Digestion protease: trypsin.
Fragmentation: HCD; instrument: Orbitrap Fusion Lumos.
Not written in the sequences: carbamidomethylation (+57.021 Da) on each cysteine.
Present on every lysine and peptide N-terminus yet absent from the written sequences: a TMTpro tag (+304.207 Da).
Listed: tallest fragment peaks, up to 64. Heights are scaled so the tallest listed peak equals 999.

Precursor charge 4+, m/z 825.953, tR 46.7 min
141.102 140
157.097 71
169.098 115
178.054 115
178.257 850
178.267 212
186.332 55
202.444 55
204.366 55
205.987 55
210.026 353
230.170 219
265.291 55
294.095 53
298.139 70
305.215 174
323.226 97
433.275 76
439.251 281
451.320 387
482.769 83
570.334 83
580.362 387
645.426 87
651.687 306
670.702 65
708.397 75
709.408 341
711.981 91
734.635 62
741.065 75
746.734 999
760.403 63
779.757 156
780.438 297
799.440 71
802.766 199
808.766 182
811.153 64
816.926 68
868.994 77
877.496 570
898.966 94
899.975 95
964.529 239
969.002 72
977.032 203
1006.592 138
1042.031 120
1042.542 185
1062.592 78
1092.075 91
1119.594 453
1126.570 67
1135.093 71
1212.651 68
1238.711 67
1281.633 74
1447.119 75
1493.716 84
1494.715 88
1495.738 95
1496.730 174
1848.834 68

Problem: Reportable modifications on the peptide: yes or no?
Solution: Yes. Modification(s): deamidation on N13.

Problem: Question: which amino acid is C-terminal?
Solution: That is lysine (K).

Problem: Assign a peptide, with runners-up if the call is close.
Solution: GSGREEEKGVVTN(deam)GLDVSPAEEK
Match probability: 95%

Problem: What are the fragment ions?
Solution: 141.10 = int PA-CO, 157.10 = int GV, 169.10 = int PA, 298.14 = int PAE, 305.22 = cleaved tag, 439.25 = y5^2+, 451.32 = y1, 482.77 = y6^2+, 580.36 = y2, 651.69 = b13^3+, 670.70 = b14^3+, 708.40 = b15^3+, 709.41 = y3, 746.73 = b16^3+, 779.76 = b17^3+, 780.44 = y4, 808.77 = b18^3+, 868.99 = b11^2+, 877.50 = y5, 964.53 = y6, 977.03 = b13^2+, 1119.59 = b16^2+, 1212.65 = b18^2+

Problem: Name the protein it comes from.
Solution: Neurofilament medium polypeptide (Nefm, P08553), residues 752 to 774.